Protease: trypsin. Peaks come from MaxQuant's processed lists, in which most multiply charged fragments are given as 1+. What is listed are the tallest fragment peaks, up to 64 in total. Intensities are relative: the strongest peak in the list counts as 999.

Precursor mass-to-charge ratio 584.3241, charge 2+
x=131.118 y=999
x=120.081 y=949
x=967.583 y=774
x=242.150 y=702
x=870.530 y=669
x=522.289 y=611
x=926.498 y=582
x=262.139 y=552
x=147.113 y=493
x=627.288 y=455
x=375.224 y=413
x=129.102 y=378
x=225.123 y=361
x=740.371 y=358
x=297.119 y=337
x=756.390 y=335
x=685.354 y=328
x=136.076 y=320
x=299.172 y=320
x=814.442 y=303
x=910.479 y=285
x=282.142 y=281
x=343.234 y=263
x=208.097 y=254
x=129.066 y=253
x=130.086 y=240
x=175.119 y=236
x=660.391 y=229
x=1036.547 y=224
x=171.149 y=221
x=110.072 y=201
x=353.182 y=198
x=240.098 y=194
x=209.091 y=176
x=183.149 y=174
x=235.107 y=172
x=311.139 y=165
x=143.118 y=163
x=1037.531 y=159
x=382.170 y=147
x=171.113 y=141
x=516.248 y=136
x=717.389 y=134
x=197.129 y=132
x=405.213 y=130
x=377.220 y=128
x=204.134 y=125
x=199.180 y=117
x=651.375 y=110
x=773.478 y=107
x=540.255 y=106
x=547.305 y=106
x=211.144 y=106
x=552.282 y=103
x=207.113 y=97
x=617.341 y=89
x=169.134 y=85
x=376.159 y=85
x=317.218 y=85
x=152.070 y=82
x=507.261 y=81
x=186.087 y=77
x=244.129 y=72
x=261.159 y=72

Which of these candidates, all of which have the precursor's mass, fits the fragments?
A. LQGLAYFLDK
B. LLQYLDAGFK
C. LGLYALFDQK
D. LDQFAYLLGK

A, peptide LQGLAYFLDK.

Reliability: 0.99
Identified fragments: 120.081 -> Imm-F | 129.102 -> y1-H2O+ | 130.086 -> y1-NH3+ | 136.076 -> Imm-Y | 143.118 -> internal-GL-CO | 147.113 -> y1+ | 171.113 -> internal-GL | 186.087 -> internal-QG | 207.113 -> internal-AY-CO | 225.123 -> b2-NH3+ | 235.107 -> internal-AY | 242.150 -> b2+ | 244.129 -> y2-H2O+ | 261.159 -> internal-FL | 262.139 -> y2+ | 282.142 -> b3-NH3+ | 299.172 -> b3+ | 311.139 -> internal-YF | 375.224 -> y3+ | 405.213 -> internal-GLAY | 522.289 -> y4+ | 685.354 -> y5+ | 756.390 -> y6+ | 926.498 -> y8+ | 1036.547 -> y9-H2O+ | 1037.531 -> y9-NH3+